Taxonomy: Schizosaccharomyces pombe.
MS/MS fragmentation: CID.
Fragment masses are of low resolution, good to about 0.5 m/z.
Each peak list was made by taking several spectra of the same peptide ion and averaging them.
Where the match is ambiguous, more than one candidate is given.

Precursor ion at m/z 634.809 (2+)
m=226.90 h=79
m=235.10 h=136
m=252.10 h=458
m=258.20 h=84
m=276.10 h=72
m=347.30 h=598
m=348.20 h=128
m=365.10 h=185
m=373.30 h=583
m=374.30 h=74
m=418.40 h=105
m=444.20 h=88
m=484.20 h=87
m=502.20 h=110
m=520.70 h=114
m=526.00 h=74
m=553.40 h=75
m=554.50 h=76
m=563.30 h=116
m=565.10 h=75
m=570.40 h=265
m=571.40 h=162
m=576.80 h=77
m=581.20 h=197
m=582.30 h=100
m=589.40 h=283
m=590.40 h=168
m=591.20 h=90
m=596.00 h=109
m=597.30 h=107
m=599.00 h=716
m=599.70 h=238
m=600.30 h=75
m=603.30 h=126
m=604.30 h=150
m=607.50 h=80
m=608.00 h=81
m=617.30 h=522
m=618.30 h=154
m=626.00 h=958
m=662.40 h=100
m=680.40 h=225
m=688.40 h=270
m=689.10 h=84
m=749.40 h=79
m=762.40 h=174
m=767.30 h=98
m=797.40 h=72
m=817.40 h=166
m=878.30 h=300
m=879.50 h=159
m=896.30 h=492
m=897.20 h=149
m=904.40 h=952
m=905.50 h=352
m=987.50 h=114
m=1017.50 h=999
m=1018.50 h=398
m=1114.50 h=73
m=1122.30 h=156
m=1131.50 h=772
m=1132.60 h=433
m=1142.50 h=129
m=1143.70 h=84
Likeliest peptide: HNISEVSEPEK
Assignment confidence: secure
Modifications: none
Elemental formula: C53H85N15O21
Theoretical neutral mass: 1267.6044 Da
Bonds covered: 10 of 10
Protein: Mitochondrial import inner membrane translocase subunit tim54 (tim54, O94624)
Species: Schizosaccharomyces pombe
Order not shown by the fragments: none
Labelled peaks: 1017.50 -> y(9) | 626.00 -> p-H2O(2+) | 904.40 -> y(8) | 1131.50 -> y(10) | 347.30 -> b(3)-H2O | 373.30 -> y(3) | 896.30 -> b(8) | 252.10 -> b(2) | 1132.60 -> y(10) 13C | 1018.50 -> y(9) 13C | 905.50 -> y(8) 13C | 878.30 -> b(8)-H2O | 589.40 -> y(5) | 688.40 -> y(6) | 680.40 -> b(6) | 581.20 -> b(5) | 365.10 -> b(3) | 817.40 -> y(7) | 1122.30 -> b(10) | 897.20 -> b(8) 13C | 235.10 -> b(2)-NH3 | 563.30 -> b(5)-H2O | 502.20 -> y(4) | 662.40 -> b(6)-H2O | 582.30 -> b(5) 13C | 767.30 -> b(7) | 484.20 -> y(4)-H2O | 258.20 -> y(2)-H2O | 749.40 -> b(7)-H2O | 374.30 -> y(3) 13C | 1114.50 -> y(10)-NH3 | 276.10 -> y(2)